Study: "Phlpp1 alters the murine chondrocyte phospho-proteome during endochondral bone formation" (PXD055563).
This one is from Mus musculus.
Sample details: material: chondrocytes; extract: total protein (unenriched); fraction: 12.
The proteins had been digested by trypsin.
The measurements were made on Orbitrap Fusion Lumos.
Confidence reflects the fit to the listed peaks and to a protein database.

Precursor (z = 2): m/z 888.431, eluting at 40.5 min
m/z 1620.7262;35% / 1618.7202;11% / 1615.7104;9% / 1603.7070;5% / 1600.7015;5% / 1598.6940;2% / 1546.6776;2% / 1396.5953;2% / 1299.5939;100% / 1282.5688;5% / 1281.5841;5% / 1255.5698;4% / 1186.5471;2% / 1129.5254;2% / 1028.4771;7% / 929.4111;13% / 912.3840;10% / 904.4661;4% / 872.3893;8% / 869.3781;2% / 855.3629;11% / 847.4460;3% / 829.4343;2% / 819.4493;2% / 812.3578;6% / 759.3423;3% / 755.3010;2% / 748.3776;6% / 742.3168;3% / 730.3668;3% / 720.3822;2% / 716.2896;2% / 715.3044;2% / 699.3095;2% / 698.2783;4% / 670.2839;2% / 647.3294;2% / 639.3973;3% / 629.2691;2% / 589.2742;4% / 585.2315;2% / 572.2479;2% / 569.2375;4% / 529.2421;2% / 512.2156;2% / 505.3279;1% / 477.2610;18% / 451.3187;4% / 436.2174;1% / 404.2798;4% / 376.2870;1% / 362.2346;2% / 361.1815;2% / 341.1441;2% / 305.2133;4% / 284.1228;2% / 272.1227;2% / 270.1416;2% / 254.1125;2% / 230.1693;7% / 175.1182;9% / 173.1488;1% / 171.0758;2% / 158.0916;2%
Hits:
  [TMTpro]-GDP[Oxidation]GTVGP[Oxidation]P[Oxidation]GPMGER [likely, 75%]
Measured neutral mass: 1774.847 Da
Interpreted peaks: y_1-NH3 158.0916, internal P[Oxidation]G 171.0758, y_1 175.1182, internal P[Oxidation]GT-H2O 254.1125, internal VGP[Oxidation] 270.1416, internal P[Oxidation]GT 272.1227, internal GP[Oxidation]P[Oxidation] 284.1228, intact tag 305.2133, internal GP[Oxidation]P[Oxidation]G 341.1441, y_3 361.1815, b_1 362.2346, b_2 477.2610, internal P[Oxidation]P[Oxidation]GPM 512.2156, internal P[Oxidation]P[Oxidation]GPMG 569.2375, y_5-NH3 572.2479, internal P[Oxidation]GPMGE 585.2315, y_5 589.2742, y_6-NH3 629.2691, b_4 647.3294, a_5 720.3822, b_5-H2O 730.3668, y_7-NH3 742.3168, b_5 748.3776, y_7 759.3423, a_6 819.4493, b_6-H2O 829.4343, b_6 847.4460, y_8-NH3 855.3629, y_8 872.3893, b_7 904.4661, y_9-NH3 912.3840, y_9 929.4111, y_10 1028.4771, y_11 1129.5254, y_12 1186.5471, y_13-H2O 1281.5841, y_13-NH3 1282.5688, y_13 1299.5939